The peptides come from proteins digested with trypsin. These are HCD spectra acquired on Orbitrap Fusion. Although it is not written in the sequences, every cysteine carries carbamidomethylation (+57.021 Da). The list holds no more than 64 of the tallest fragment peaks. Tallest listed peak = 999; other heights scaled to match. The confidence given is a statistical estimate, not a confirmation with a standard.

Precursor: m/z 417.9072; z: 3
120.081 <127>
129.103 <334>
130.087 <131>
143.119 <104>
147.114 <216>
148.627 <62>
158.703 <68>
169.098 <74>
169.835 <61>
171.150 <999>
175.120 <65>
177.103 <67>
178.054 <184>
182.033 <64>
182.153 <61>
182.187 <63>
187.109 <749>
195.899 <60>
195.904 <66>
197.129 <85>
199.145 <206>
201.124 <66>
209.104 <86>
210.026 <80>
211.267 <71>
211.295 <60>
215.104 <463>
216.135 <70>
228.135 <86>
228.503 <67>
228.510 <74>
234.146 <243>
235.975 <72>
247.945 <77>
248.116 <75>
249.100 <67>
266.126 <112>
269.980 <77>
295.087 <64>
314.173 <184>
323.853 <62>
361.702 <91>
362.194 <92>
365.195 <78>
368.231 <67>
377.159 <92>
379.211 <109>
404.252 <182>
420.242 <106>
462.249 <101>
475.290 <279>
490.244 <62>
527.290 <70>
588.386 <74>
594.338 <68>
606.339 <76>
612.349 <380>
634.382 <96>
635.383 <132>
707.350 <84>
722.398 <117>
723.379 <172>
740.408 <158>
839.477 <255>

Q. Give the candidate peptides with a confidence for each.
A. VVDVVQHAGISK
Conf.: 0.99

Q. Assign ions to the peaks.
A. y1-H2O at 129.103; y1-NH3 at 130.087; y1 at 147.114; a2 at 171.150; internal VD-CO at 187.109; b2 at 199.145; internal IS at 201.124; internal HA at 209.104; internal VD at 215.104; y2-H2O at 216.135; internal VQ at 228.135; y2 at 234.146; internal QH at 266.126; b3 at 314.173; y7-H2O++ at 361.702; y7-NH3++ at 362.194; internal VQH at 365.195; internal HAGI at 379.211; y4 at 404.252; y8++ at 420.242; y5 at 475.290; y10++ at 527.290; y6-H2O at 594.338; y6 at 612.349; y7-H2O at 722.398; y7-NH3 at 723.379; y7 at 740.408; y8 at 839.477

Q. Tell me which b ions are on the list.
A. b2 and b3.

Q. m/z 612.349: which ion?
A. The peak at m/z 612.349 comes from y6, that is, the last 6 residues (HAGISK), charge 1+.

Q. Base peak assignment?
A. m/z 171.150 is identified as a2, representing the first 2 residues (VV), charge 1+, minus CO.